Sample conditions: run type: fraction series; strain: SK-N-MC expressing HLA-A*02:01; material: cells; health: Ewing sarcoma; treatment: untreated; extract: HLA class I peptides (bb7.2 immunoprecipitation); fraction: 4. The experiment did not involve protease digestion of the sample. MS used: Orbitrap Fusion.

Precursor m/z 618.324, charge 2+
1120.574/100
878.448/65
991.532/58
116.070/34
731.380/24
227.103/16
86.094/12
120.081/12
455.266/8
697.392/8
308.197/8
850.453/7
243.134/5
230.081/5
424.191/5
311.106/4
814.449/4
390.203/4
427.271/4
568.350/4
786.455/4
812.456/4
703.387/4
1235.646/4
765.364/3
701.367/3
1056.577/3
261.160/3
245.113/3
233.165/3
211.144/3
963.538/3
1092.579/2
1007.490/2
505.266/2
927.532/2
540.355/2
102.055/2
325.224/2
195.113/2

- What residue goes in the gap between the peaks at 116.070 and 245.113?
  The interval measures 129.043 and matches glutamate (E), residue mass 129.043.

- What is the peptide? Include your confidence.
  1. YM[+15.9949]LPPLFLEP [secure]

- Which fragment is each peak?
  102.055 is imm E, 116.070 is y1, 120.081 is imm F, 195.113 is int. PP, 211.144 is int. LP, 227.103 is y2-H2O, 233.165 is int. LF-CO, 243.134 is int. LE, 245.113 is y2, 261.160 is int. LF, 308.197 is int. LPP, 311.106 is b2, 390.203 is int. FLE, 424.191 is b3, 455.266 is int. PPLF, 505.266 is y4, 568.350 is int. PPLFL, 697.392 is y6-H2O, 703.387 is a6, 731.380 is b6, 812.456 is y7, 814.449 is b7-CH4SO, 850.453 is a7, 878.448 is b7, 927.532 is b8-CH4SO, 963.538 is a8, 991.532 is b8, 1056.577 is b9-CH4SO, 1092.579 is a9, 1120.574 is b9, 1235.646 is prec

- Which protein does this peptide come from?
  Cytochrome c oxidase subunit 2 (MT-CO2, P00403), residues 121 to 130.